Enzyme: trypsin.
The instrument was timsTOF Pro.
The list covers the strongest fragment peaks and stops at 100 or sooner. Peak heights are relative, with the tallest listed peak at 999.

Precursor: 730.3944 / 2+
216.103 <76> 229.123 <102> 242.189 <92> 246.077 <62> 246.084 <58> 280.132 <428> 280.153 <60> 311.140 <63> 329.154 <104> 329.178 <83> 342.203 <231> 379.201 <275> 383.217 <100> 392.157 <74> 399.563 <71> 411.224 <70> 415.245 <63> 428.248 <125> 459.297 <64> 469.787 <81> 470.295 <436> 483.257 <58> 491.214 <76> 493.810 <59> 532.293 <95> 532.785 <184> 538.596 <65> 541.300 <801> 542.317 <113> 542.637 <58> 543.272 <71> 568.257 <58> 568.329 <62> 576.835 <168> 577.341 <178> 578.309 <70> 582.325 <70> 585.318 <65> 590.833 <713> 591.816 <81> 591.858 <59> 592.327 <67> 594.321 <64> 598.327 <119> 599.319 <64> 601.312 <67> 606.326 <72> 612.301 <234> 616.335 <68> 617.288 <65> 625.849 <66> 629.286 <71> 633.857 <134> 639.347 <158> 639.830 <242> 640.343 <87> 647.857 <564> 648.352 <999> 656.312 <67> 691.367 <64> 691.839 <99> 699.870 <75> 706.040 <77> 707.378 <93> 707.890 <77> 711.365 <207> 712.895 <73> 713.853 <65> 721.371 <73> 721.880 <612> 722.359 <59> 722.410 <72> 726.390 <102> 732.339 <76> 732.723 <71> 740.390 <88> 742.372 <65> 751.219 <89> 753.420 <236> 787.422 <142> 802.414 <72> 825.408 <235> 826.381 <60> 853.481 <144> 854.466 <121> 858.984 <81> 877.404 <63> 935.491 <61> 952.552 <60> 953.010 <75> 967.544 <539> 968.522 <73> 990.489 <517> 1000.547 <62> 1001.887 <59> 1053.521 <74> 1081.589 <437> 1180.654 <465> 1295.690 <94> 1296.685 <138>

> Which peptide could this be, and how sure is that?
1) VELKPGETLNVNF (0.99)

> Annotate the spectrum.
y2 280.132, y3 379.201, y5 606.326, y6 707.378, y9 990.489, y11^2 616.335, b2 229.123, b3 342.203, b4 470.295, b7 753.420, b8 854.466, b9 967.544, b10 1081.589, b10^2 541.300, b11 1180.654, b11^2 590.833, b12^2 647.857, b10-18^2 532.293, b10-17^2 532.785, b11-17^2 582.325, b12-17^2 639.347, parent-17^2 721.880, PGETLN internal 612.301

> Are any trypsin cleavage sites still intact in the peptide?
Missed cleavages: none.

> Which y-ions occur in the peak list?
y2, y3, y5, y6, y9 and y11.

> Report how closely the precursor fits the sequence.
Calculation gives m/z 730.3932, hence an error of +1.6 ppm.

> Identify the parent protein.
Complement C3 (C3, Q2UVX4), residues 461 to 473.